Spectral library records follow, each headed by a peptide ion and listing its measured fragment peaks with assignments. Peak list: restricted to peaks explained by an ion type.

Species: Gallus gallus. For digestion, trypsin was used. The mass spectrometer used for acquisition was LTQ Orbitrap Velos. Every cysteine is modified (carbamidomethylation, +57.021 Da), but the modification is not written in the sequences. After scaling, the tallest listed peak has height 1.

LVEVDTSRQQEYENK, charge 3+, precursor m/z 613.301
101.072 = 0.03 "imm Q"
102.055 = 0.03 "imm E"
129.103 = 0.16 "y1-H2O"
130.087 = 0.04 "y1-NH3"
136.076 = 0.11 "imm Y"
147.113 = 0.08 "y1"
185.165 = 0.53 "a2"
189.087 = 0.01 "TS internal"
201.124 = 0.09 "VE-CO internal"
211.108 = 0.01 "VE-H2O internal"
213.160 = 0.19 "b2"
229.119 = 0.04 "VE internal"
244.130 = 0.03 "y2-NH3"
261.156 = 0.11 "y2"
342.202 = 0.05 "b3"
372.189 = 0.02 "y3-H2O"
390.198 = 0.02 "y3"
553.262 = 0.04 "y4"
591.275 = 0.02 "y9 2+"
682.300 = 0.01 "y5"
1282.603 = 0.12 "y10"
1380.604 = 0.01 "y11-NH3"
1397.628 = 0.21 "y11"
1479.671 = 0.02 "y12-NH3"
1496.697 = 0.30 "y12"
1607.727 = 0.18 "y13-H2O"
1625.740 = 1.00 "y13"
1724.806 = 0.18 "y14"
Chance of being right: 0.99